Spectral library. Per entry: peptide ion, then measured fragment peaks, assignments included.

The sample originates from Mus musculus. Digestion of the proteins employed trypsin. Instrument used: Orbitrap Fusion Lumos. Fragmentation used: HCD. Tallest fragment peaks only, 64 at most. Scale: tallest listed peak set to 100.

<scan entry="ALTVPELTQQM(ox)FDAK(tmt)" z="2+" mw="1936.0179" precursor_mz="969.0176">
<masses>157.13 173.13 178.20 178.21 185.13 197.13 199.11 215.14 227.10 230.11 230.17 240.17 241.15 242.15 268.17 273.21 286.18 301.21 301.24 326.17 339.24 340.19 367.23 372.28 376.28 400.28 423.22 441.23 447.31 485.37 513.36 562.34 569.29 584.43 612.43 655.47 697.35 709.41 727.46 792.45 812.54 840.54 856.44 902.49 903.48 920.50 941.59 984.50 985.51 1031.54 1032.54 1048.56 1149.61 1150.61 1213.61 1214.61 1262.69 1263.70 1391.73 1392.74 1471.78 1488.79 1489.79 1553.79</masses>
<heights>19 5 6 4 22 7 8 4 26 2 20 2 2 2 50 7 22 18 3 3 4 14 4 8 18 32 6 3 43 5 37 14 2 3 16 2 2 15 100 17 6 28 6 3 7 10 7 3 3 4 6 7 11 12 2 4 4 7 2 3 3 11 34 5</heights>
<ion>"a2+" "" "" "" "b2+" "" "" "" "" "" "tag ion" "" "" "" "b3-H2O+" "" "b3+" "" "" "internal-VPE" "" "internal-PEL" "b4-H2O+" "" "y1+" "" "" "internal-PELT" "y2+" "" "" "y3+" "internal-PELTQ" "" "" "" "internal-PELTQQ" "y4+" "" "y5-CH4SO+" "" "" "y5+" "" "" "y6-CH4SO+" "" "y6+" "y6+ iso1" "" "" "y7-CH4SO+" "y8-CH4SO+" "y8-CH4SO+ iso1" "y8+" "" "y9-CH4SO+" "" "y10-CH4SO+" "y10-CH4SO+ iso1" "" "y11-CH4SO+" "" ""</ion>
</scan>
ID confidence: high, 99%

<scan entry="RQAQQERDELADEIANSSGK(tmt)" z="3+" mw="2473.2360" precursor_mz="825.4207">
<masses>169.10 178.20 178.20 211.14 230.17 245.08 266.15 282.18 359.21 376.28 379.23 433.30 447.31 449.24 450.27 458.24 458.28 470.76 484.26 498.24 506.75 520.33 530.35 557.27 562.76 571.27 607.36 657.45 663.33 672.34 676.34 684.85 704.38 712.33 720.85 721.40 728.49 741.36 776.85 784.44 785.37 792.44 807.53 819.42 819.75 867.45 877.43 880.44 905.53 934.44 995.47 1034.57 1059.00 1123.04 1124.51 1150.05 1150.55 1158.57 1159.06 1237.59 1308.63 1423.66 1440.69 1552.70</masses>
<heights>5 11 30 3 28 3 3 4 4 32 3 10 23 4 3 3 4 5 3 7 18 9 5 7 4 4 10 100 4 3 3 5 3 21 49 12 17 8 8 5 11 19 3 6 18 4 3 3 6 3 7 15 6 5 8 4 8 3 16 3 3 10 3 7</heights>
<ion>"" "" "" "" "tag ion" "internal-DE" "" "" "" "y1+" "" "y2+" "" "b7++" "" "" "" "" "b4+" "b8-NH3++" "b8++" "y3+" "" "" "b9-NH3++" "b9++" "y4+" "" "b11++" "" "" "" "y5-NH3+" "b12-NH3++" "b12++" "y5+" "" "b6+" "b13-NH3++" "" "b13++" "y6+" "" "prec-H2O+++" "prec-NH3+++" "y14++" "b15++" "b7-NH3+" "y7+" "b16++" "b8-NH3+" "y8+" "" "" "b9-NH3+" "" "" "" "" "b10-NH3+" "b11-NH3+" "b12-NH3+" "b12+" "b13-NH3+"</ion>
</scan>
ID confidence: high, 99%

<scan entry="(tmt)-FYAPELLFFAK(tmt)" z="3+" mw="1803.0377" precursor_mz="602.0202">
<masses>120.08 178.20 178.21 191.12 199.11 227.10 230.17 233.16 261.16 267.15 295.14 349.24 354.70 359.25 376.28 377.24 419.22 446.31 447.29 447.31 512.31 540.30 576.37 583.34 593.38 594.38 610.34 611.34 646.36 708.39 741.45 809.44 836.43 837.43 854.53 922.52 949.52 950.52 1035.61 1063.60</masses>
<heights>29 5 8 1 2 6 13 3 2 5 2 2 2 1 28 9 2 1 1 47 3 19 1 4 1 42 1 55 1 2 29 14 2 100 4 11 1 49 2 10</heights>
<ion>"imm F" "" "" "" "internal-PE-CO" "internal-PE" "tag ion" "internal-LF-CO" "internal-LF" "internal-FF-CO" "internal-FF" "a1+" "" "y1-NH3+" "y1+" "b1+" "" "" "" "y2+" "a2+" "b2+" "y3-H2O+" "a3+" "" "y3+" "" "b3+" "" "b4+" "y4+" "a5+" "" "b5+" "y5+" "a6+" "" "b6+" "a7+" "b7+"</ion>
</scan>
ID confidence: high, 99%

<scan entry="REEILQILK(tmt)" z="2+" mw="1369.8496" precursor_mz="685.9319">
<masses>134.86 136.08 157.11 178.20 178.20 227.10 230.17 241.13 242.15 259.09 269.12 275.17 286.15 355.23 356.14 370.17 376.28 387.20 398.17 415.19 447.31 469.23 483.26 489.36 500.28 511.25 528.28 596.34 602.44 613.37 624.33 641.36 676.93 677.42 712.49 713.47 724.40 730.50 741.43 752.39 769.42 837.48 843.59 854.51 865.48 881.52 882.50 950.56 956.67 967.59 978.56 995.59 996.57 1013.60 1085.71 1124.67 1141.69 1178.68 1195.70 1196.70 1199.71 1212.73 1213.73 1216.74</masses>
<heights>3 3 4 5 15 4 24 10 4 3 7 2 5 3 5 6 29 5 15 12 5 2 5 22 3 10 5 3 15 4 8 7 4 50 3 4 3 11 4 17 10 7 18 11 8 2 8 3 8 11 4 9 7 23 6 3 10 4 19 30 10 36 100 45</heights>
<ion>"" "" "" "" "" "" "tag ion" "" "" "" "b2-NH3+" "" "b2+" "internal-ILQ" "" "" "y1+" "a3+" "b3-NH3+" "b3+" "" "" "" "y2+" "a4+" "b4-NH3+" "b4+" "" "y3+" "a5+" "b5-NH3+" "b5+" "prec-H2O++" "prec-NH3++" "y4-H2O+" "y4-NH3+" "" "y4+" "a6+" "b6-NH3+" "b6+" "" "y5+" "a7+" "b7-NH3+" "" "b7+" "" "y6+" "a8+" "b8-NH3+" "b8+" "" "" "y7+" "" "" "" "" "" "" "" "" ""</ion>
</scan>
ID confidence: high, 99%

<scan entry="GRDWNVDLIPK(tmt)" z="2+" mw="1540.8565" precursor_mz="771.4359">
<masses>120.08 136.08 159.09 178.20 196.07 197.10 207.11 213.09 214.08 214.13 230.17 232.14 233.13 235.11 257.17 272.07 274.12 283.14 287.08 290.08 302.11 305.09 312.13 329.16 346.14 376.28 383.23 416.16 419.14 437.15 473.33 489.36 504.33 586.41 595.23 629.28 667.40 668.40 699.50 700.35 700.50 717.45 764.45 765.45 814.51 815.51 843.37 844.38 956.46 957.46 976.53 977.53 1041.55 1042.55 1069.54 1070.54 1185.61 1313.70 1367.72 1370.72 1384.74 1385.74 1387.75 1388.75</masses>
<heights>19 10 9 19 6 11 4 4 6 4 38 5 4 3 3 10 4 5 7 11 4 4 8 13 4 45 3 3 4 5 100 3 10 41 4 3 6 6 7 5 7 5 31 36 14 16 51 57 8 16 8 14 8 20 5 16 12 6 8 6 24 43 16 23</heights>
<ion>"" "" "imm W" "" "" "b2-NH3+" "" "" "" "b2+" "tag ion" "" "" "" "" "" "" "" "" "" "" "" "b3-NH3+" "b3+" "" "y1+" "" "internal-DWN" "" "" "y2+" "" "" "y3+" "" "b5+" "" "" "y4+" "" "" "" "" "" "" "" "b7+" "" "b8+" "" "" "" "a9+" "" "b9+" "" "" "" "" "" "" "" "" ""</ion>
</scan>
ID confidence: high, 99%